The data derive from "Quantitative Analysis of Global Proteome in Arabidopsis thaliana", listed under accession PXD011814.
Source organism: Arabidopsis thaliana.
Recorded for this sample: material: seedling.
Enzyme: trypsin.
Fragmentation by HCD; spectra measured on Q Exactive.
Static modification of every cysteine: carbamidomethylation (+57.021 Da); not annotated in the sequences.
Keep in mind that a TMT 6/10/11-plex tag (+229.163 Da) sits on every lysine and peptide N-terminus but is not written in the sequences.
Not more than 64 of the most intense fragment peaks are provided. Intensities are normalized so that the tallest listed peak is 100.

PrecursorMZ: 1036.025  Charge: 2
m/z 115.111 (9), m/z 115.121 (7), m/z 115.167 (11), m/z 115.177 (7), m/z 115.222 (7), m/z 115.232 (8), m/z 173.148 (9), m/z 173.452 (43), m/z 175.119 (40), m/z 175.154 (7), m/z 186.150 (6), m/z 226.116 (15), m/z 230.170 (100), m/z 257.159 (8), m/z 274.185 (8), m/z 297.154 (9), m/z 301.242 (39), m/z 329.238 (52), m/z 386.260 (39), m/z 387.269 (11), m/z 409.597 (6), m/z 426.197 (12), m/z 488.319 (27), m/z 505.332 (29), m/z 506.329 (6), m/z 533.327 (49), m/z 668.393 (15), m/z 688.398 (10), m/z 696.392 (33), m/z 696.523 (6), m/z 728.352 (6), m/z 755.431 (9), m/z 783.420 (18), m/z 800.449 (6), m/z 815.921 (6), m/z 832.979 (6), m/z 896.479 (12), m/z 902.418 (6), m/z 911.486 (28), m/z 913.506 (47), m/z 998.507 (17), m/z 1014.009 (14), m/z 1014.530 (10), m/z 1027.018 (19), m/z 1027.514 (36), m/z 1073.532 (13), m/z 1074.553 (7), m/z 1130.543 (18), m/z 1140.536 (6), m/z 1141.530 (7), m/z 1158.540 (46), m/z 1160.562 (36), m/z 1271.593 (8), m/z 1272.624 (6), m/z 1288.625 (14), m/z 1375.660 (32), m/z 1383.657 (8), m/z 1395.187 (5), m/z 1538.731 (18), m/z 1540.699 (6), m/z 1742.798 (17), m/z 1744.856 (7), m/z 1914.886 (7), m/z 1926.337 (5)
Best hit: VGFYSQSCPQAETIVR
Reliability: 99%
Modified residues: only the fixed ones
Monoisotopic mass: 2070.0407 Da
Explained intensity: 80%
Backbone bonds with an ion: 13 of 15
Observed mass: 2070.035 Da
Order not fixed by the main ion series: P9-Q10, A11-E12
Marked peaks:
- 175.12: y1
- 226.12: PQ internal
- 230.17: whole tag
- 257.16: y2-NH3
- 274.19: y2
- 297.15: PQA internal
- 301.24: a1
- 329.24: b1
- 386.26: b2
- 387.27: y3
- 426.20: PQAE internal
- 488.32: y4
- 505.33: a3
- 533.33: b3
- 668.39: a4
- 688.40: y6
- 696.39: b4
- 755.43: a5
- 783.42: b5
- 896.48: y8-NH3
- 911.49: b6
- 913.51: y8
- 998.51: b7
- 1027.02: precursor-H2O++
- 1027.51: precursor-NH3++
- 1073.53: y9
- 1130.54: a8
- 1140.54: b8-H2O
- 1141.53: b8-NH3
- 1158.54: b8
- 1160.56: y10
- 1271.59: y11-NH3
- 1288.63: y11
- 1375.66: y12
- 1383.66: b10
- 1538.73: y13
- 1742.80: y15